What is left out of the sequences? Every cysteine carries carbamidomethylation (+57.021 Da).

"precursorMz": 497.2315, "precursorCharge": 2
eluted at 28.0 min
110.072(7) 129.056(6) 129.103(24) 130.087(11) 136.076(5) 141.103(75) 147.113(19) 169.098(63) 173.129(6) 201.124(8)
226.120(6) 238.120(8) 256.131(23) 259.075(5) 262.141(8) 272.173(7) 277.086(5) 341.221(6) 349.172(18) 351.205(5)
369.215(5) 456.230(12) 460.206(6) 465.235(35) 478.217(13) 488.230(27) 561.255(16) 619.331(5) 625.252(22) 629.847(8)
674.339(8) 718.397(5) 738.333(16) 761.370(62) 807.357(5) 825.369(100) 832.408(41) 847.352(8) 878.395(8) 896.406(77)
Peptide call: PASIM[+15.9949]ESDK
Match confidence: very strong, 99%
Mods: oxidation on M5; Protein: Parathyroid hormone/parathyroid hormone-related peptide receptor (PTH1R, Q03431); Organism: Homo sapiens; Neutral mass: 992.448 Da; Order not shown by the fragments: none
Fragment ions:
129.103: y1-H2O
130.087: y1-NH3
141.103: a2
147.113: y1
169.098: b2
173.129: int SI-CO
201.124: int SI
238.120: b3-H2O
256.131: b3
259.075: int M[+15.9949]E-H2O
262.141: y2
277.086: int M[+15.9949]E
341.221: a4
349.172: y3
351.205: b4-H2O
369.215: b4
460.206: y4-H2O
465.235: parent-CH4SO++
478.217: y4
488.230: parent-H2O++
561.255: y5-CH4SO
625.252: y5
674.339: y6-CH4SO
738.333: y6
761.370: y7-CH4SO
807.357: y7-H2O
825.369: y7
832.408: y8-CH4SO
847.352: b8
878.395: y8-H2O
896.406: y8

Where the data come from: Organism(s): Homo sapiens. Enzyme: trypsin. For these spectra the fragmentation method was HCD.